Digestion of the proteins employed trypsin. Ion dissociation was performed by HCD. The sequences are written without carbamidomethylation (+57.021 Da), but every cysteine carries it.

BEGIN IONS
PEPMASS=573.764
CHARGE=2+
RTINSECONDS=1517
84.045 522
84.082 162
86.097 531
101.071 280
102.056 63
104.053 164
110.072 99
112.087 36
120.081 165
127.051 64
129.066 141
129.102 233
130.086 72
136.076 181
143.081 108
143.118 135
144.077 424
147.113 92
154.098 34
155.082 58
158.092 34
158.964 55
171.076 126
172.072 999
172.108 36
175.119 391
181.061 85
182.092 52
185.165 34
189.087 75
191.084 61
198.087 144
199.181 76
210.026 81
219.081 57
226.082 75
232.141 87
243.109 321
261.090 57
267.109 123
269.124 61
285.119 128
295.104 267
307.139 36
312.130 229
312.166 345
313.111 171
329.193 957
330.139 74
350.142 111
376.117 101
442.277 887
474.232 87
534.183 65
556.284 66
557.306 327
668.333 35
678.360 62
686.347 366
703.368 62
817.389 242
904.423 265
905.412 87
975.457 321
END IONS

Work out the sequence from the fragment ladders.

From precursor m/z 573.764 and charge 2+, the neutral mass comes to 1145.513 Da.

y series, C-terminal residue first, counted from water plus a proton (19.018):
y1 175.119: +156.101 = R
y2 232.141: +57.022 = G
y3 329.193: +97.052 = P
y4 442.277: +113.084 = L/I
y5 557.306: +115.029 = D
y6 686.347: +129.041 = E
y7 817.389: +131.042 = M
y8 904.423: +87.034 = S
y9 975.457: +71.034 = A
Last y ion to MH+: 171.06 = a gap that fits G + N (order open)

b series, read from the N-terminus, starting from a proton (1.007):
b(n) 172.072: +171.065 = a gap that fits G + N (order open)
b(n) 243.109: +71.037 = A
b(n) 330.139: +87.030 = S

What the steps support is [gap 171.065]ASMEDLPGR; they leave the rest open. Mass does not tell L from I, so L stands for either.

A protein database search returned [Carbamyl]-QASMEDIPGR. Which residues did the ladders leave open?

[Carbamyl]-Q accounts for the 171.065 gap (calc. 171.064).
The whole peptide comes to 1145.514 Da, against 1145.513 measured.

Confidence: near certain, 99%
Interpreted peaks:
mz,ion
175.12,y1
232.14,y2
329.19,y3
442.28,y4
557.31,y5
686.35,y6
817.39,y7
904.42,y8
975.46,y9
172.07,b1
243.11,b2
330.14,b3
158.09,y1-NH3
312.17,y3-NH3
668.33,y6-H2O
226.08,b2-NH3
312.13,b3-H2O
313.11,b3-NH3
144.08,a1
155.08,internal PG
191.08,internal SM-CO
219.08,internal SM
261.09,internal ME
376.12,internal MED
84.05,immonium E-H2O
86.10,immonium L/I
101.07,immonium Q
102.06,immonium E
104.05,immonium M
112.09,immonium R-NH3